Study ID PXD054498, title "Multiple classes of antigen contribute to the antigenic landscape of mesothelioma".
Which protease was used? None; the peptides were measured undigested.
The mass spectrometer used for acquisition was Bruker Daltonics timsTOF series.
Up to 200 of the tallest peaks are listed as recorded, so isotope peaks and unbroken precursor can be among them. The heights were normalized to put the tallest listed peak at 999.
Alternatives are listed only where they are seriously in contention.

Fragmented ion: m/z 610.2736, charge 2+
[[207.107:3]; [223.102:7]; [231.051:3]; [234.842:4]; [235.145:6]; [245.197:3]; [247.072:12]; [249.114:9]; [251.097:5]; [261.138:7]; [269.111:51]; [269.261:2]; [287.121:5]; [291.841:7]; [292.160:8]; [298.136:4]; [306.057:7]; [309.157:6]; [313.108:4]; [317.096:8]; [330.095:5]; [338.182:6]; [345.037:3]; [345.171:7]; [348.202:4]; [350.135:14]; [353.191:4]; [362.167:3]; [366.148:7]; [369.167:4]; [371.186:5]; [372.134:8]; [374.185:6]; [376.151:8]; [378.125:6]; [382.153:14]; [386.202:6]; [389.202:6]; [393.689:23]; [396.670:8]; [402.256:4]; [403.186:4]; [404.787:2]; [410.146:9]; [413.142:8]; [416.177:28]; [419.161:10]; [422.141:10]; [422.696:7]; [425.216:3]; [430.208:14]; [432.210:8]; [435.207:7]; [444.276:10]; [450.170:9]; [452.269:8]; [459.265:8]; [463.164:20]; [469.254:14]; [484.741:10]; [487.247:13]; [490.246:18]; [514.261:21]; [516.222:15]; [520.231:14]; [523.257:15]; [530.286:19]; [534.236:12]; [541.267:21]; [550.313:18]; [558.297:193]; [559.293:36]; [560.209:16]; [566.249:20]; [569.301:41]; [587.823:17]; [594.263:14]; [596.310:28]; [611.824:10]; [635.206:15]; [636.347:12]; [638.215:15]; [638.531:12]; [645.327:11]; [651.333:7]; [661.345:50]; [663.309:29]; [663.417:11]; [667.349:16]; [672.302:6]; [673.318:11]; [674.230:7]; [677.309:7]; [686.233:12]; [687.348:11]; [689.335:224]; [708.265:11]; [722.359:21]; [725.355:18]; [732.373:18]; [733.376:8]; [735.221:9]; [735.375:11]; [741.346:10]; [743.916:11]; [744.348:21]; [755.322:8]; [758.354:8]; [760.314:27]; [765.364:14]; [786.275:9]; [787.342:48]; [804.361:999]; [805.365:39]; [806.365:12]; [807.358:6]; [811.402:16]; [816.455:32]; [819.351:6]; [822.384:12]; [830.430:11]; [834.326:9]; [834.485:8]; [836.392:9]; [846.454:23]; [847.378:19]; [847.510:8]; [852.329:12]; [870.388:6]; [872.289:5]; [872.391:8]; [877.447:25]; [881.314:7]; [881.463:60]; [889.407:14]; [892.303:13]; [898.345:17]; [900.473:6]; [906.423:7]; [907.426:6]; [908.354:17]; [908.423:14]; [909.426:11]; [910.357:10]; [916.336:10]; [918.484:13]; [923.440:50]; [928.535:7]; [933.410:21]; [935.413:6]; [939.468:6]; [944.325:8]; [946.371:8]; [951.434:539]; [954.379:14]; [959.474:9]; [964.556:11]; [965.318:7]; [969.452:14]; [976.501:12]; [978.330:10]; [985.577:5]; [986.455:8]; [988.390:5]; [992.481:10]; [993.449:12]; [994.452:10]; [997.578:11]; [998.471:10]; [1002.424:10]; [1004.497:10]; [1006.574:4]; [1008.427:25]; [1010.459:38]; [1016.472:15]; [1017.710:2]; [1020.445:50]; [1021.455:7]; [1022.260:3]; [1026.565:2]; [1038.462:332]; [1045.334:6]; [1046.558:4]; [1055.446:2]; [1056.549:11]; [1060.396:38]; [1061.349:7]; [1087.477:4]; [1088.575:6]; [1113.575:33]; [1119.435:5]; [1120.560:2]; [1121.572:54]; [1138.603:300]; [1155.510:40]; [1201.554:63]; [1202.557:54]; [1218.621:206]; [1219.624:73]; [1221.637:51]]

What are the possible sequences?
RQTTAMDFSY, probability 99%

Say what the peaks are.
MD internal	247.072
y2-H2O	251.097
y2	269.111
b6++	345.171
DFS internal	350.135
y3	416.177
TAMD internal	419.161
b4-H2O	469.254
b5-NH3	541.267
b5	558.297
b5 isotope	559.293
a6	661.345
b6-NH3	672.302
b6	689.335
b7-NH3	787.342
b7	804.361
b7 isotope	805.365
b7 2nd isotope	806.365
b7 3rd isotope	807.358
y7	834.326
a8	923.440
b8-H2O	933.410
b8	951.434
a9	1010.459
b9-H2O	1020.445
b9-H2O isotope	1021.455
b9	1038.462